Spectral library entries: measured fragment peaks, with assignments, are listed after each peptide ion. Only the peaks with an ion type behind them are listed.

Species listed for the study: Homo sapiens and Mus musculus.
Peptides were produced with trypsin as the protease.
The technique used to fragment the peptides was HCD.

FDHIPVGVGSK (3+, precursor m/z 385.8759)
110.071 26 Imm-H
120.081 100 Imm-F
129.102 64 y1-18
130.086 16 y1-17
147.112 50 y1
214.118 8 internal GVG
216.135 6 y2-18
234.144 16 y2
254.150 5 internal PVG
256.166 16 internal VGV
273.156 8 y3-18
291.166 52 y3
301.152 7 internal GVGS
305.654 9 b5^2
322.194 6 y7^2
366.177 4 internal DHI
382.150 9 b3-18
390.235 10 y4
400.161 62 b3
429.246 6 y5-18
447.255 73 y5
485.251 11 a4
513.245 28 b4
546.324 9 y6
610.298 13 b5
643.373 9 y7
Posterior probability: 99%